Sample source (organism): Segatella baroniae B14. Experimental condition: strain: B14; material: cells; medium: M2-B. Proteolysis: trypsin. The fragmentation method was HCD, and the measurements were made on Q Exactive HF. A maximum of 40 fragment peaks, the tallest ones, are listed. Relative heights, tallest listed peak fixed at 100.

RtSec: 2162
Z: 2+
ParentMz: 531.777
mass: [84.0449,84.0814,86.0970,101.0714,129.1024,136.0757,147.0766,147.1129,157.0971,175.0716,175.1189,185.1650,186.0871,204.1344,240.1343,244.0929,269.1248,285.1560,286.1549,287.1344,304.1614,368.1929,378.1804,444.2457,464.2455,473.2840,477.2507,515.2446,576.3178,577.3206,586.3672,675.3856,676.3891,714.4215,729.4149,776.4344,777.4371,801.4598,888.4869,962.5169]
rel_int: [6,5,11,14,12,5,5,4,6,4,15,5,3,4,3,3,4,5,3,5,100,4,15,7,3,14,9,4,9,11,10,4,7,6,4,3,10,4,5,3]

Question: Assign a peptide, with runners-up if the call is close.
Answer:
  SSSSQIGQLR: good, 90%

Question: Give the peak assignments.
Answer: 84.04 imm(Q-NH3) | 86.10 imm(L/I) | 101.07 imm(Q) | 147.08 a2 | 175.07 b2 | 175.12 y1 | 244.09 b3-H2O | 473.28 y4 | 586.37 y5 | 714.42 y6 | 801.46 y7 | 888.49 y8

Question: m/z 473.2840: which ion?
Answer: For m/z 473.2840, the assignment is y4: the last 4 residues (GQLR), charge 1+.

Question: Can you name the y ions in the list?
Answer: y1, y4, y5, y6, y7 and y8.